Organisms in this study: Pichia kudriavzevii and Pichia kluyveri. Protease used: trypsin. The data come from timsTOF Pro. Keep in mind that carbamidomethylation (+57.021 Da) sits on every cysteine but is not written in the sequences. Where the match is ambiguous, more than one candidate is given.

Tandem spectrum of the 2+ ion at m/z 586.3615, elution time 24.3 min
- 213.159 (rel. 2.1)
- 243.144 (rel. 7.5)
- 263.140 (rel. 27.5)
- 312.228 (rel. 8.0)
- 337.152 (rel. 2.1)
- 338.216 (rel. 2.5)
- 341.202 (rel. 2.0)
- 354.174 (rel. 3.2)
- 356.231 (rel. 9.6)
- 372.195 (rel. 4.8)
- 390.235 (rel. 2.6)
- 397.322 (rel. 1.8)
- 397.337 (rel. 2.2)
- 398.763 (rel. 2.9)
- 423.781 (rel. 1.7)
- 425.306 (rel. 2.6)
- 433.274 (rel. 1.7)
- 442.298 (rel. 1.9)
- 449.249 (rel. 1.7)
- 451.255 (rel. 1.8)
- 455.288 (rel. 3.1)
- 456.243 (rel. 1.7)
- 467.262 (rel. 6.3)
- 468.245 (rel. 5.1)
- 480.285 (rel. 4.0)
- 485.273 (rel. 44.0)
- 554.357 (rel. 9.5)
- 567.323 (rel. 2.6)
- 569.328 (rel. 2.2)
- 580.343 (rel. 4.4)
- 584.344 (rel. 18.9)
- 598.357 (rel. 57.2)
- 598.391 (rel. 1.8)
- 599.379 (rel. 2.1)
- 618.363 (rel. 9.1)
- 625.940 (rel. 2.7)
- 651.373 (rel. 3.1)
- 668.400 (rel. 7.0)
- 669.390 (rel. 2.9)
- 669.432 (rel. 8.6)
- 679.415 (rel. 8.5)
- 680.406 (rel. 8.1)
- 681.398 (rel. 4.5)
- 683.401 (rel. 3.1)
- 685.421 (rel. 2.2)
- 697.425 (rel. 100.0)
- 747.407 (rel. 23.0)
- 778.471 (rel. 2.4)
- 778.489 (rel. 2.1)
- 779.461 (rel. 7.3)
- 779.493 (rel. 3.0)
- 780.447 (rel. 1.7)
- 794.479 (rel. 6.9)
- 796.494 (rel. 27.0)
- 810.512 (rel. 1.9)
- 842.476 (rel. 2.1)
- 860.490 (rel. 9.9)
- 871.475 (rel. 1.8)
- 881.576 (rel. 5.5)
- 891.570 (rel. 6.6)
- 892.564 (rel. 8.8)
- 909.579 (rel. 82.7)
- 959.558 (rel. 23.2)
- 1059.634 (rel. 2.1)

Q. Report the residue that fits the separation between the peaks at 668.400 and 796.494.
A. A residue mass of 128.095, that of lysine (K), matches the observed gap of 128.094.

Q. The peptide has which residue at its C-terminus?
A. Phenylalanine, written F.

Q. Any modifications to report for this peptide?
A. The answer is no.

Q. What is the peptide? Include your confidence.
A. IVVIENKIPF
Estimated confidence: confident

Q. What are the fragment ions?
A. b2 (213.159), internal NK (243.144), y2 (263.140), b3 (312.228), internal NKI (356.231), b7-NH3²⁺ (390.235), b8²⁺ (455.288), internal VIEN (456.243), y8²⁺ (480.285), internal IENK (485.273), b5 (554.357), y5 (618.363), b6-NH3 (651.373), b6 (668.400), y6 (747.407), b7-H2O (778.489), b7-NH3 (779.461), b7 (796.494), y7-H2O (842.476), y7 (860.490), b8-H2O (891.570), b8 (909.579), y8 (959.558)

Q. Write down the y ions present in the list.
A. y2, y5, y6, y7 and y8.